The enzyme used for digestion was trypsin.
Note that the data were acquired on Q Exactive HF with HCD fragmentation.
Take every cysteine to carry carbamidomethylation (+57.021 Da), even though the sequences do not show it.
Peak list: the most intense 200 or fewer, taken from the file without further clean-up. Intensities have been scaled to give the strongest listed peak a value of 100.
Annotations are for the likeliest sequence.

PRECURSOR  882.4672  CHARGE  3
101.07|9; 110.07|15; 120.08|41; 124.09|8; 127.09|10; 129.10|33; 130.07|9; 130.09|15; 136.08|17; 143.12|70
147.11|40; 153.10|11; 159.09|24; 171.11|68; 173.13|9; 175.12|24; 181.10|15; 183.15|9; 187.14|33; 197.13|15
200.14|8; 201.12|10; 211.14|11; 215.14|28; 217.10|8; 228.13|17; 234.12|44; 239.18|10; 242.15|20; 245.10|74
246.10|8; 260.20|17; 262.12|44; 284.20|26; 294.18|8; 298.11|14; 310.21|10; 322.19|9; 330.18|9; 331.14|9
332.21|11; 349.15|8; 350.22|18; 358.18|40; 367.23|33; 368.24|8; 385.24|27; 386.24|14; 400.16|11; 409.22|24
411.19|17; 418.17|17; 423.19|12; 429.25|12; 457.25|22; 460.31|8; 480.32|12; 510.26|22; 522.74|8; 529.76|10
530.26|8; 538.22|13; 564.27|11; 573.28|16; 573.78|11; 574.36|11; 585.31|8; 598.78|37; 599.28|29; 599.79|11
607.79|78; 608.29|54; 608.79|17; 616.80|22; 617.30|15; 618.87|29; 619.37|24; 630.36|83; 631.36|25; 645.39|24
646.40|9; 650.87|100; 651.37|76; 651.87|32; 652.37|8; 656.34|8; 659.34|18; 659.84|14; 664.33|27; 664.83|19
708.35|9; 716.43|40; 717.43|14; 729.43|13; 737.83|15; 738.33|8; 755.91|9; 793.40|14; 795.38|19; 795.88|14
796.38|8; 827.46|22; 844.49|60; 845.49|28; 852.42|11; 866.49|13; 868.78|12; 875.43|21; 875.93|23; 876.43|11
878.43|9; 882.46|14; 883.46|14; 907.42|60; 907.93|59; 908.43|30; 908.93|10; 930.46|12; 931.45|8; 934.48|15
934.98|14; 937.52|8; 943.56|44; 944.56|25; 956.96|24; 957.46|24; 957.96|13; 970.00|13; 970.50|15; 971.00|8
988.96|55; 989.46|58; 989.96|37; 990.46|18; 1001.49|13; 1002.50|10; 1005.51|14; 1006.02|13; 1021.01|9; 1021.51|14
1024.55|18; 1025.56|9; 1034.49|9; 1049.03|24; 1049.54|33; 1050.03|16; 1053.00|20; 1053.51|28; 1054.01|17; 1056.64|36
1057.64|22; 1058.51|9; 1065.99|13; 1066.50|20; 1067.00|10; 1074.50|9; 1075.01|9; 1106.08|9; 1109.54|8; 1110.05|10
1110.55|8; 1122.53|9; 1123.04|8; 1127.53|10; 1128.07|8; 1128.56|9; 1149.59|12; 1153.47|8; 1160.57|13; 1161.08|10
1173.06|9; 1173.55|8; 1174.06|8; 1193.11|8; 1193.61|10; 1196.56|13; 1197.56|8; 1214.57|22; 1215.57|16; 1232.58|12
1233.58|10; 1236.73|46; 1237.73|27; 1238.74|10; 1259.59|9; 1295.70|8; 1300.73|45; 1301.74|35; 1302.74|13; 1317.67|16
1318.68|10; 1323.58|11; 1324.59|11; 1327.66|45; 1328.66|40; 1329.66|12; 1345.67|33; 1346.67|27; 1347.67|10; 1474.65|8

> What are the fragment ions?
147.11 → y1+ +K
260.20 → y2+ +L
187.14 → y3++ +L
460.31 → y4+ +S
574.36 → y5+ +N
645.39 → y6+ +A
716.43 → y7+ +A
844.49 → y8+ +Q
943.56 → y9+ +V
1056.64 → y10+ +L
1300.73 → y12+ +PM[Oxidation]
650.87 → y12++
171.11 → b2+ +AV
242.15 → b3+ +A
793.40 → b7+
930.46 → b8+ +H
1001.49 → b9+ +A
1058.51 → b10+ +G
529.76 → b10++
573.28 → b11++ +S
1232.58 → b12+ +S
616.80 → b12++
1345.67 → b13+ +I
795.38 → b15++ +PM[Oxidation]
129.10 → y1-H2O+
130.09 → y1-NH3+
827.46 → y8-NH3+
1236.73 → y12-CH4SO+
618.87 → y12-CH4SO++
153.10 → b2-H2O+
1127.53 → b11-H2O+
564.27 → b11-H2O++
1214.57 → b12-H2O+
607.79 → b12-H2O++
1327.66 → b13-H2O+
664.33 → b13-H2O++
1128.07 → b22-H2O++
143.12 → a2+
1317.67 → a13+
882.46 → precursor+++
173.13 → internal SI-CO
183.15 → internal IP-CO
200.14 → internal VQ-CO
201.12 → internal SI
211.14 → internal IP
228.13 → internal VQ
245.10 → internal PM[Oxidation]
358.18 → internal IPM[Oxidation]
457.25 → internal PM[Oxidation]LV
585.31 → internal PM[Oxidation]LVQ
656.34 → internal PM[Oxidation]LVQA
101.07 → Q immonium
110.07 → H immonium
159.09 → W immonium
246.10 → internal PM[Oxidation] isotope
530.26 → b10++ isotope
573.78 → b11++ isotope
608.29 → b12-H2O++ isotope
608.79 → b12-H2O++ 2nd isotope
617.30 → b12++ isotope
619.37 → y12-CH4SO++ isotope
646.40 → y6+ isotope
651.37 → y12++ isotope
651.87 → y12++ 2nd isotope
664.83 → b13-H2O++ isotope
717.43 → y7+ isotope
795.88 → b15++ isotope
796.38 → b15++ 2nd isotope
845.49 → y8+ isotope
944.56 → y9+ isotope
1002.50 → b9+ isotope
1057.64 → y10+ isotope
1128.56 → b22-H2O++ isotope
1215.57 → b12-H2O+ isotope
1233.58 → b12+ isotope
1237.73 → y12-CH4SO+ isotope
1238.74 → y12-CH4SO+ 2nd isotope
1301.74 → y12+ isotope
1302.74 → y12+ 2nd isotope
1318.68 → a13+ isotope
1328.66 → b13-H2O+ isotope
1329.66 → b13-H2O+ 2nd isotope
1346.67 → b13+ isotope
1347.67 → b13+ 2nd isotope

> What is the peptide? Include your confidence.
1. AVAWLHDHAGSSIPM[Oxidation]LVQAANSLLK: secure

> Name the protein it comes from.
von Willebrand factor A domain-containing protein 5A (Vwa5a, Q99KC8), residues 759 to 783.

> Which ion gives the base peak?
The peak at m/z 650.87 is assigned to y12++, which represents the last 12 residues (PMLVQAANSLLK), charge 2+.